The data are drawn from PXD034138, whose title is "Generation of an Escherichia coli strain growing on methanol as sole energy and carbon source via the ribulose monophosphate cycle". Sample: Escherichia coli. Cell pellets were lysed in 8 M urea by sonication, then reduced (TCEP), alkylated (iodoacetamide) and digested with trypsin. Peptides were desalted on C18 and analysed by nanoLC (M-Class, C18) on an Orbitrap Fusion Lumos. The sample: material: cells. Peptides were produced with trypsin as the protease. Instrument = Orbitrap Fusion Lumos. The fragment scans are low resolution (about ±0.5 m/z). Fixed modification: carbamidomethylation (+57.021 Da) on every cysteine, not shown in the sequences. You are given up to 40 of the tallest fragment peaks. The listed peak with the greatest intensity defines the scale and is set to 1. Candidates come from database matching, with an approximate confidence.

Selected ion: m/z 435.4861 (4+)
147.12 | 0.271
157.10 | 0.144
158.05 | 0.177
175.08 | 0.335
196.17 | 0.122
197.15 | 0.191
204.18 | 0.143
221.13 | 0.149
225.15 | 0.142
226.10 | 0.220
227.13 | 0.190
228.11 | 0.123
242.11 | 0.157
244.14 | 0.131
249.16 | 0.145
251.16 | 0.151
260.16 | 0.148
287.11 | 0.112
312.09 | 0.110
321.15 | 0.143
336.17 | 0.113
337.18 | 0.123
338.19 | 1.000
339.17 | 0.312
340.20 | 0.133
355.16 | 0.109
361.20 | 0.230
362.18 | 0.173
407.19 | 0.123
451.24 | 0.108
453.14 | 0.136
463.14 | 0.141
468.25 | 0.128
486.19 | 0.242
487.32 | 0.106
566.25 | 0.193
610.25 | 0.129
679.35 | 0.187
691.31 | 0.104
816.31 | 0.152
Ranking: {"QLKPQEAQHLLDYR": "99%"}
Modifications: none
Mass error: -0.5 ppm
Taxon: Escherichia coli
Neutral mass: 1737.915 Da
Stretches of unproven order: Q1-L2, K3-Q8
Peak annotations:
ion	m/z
y1	175.08
y2	338.19
y3	453.14
y4	566.25
y5	679.35
y6	816.31
b2	242.11
y1-H2O	157.10
y1-NH3	158.05
y2-NH3	321.15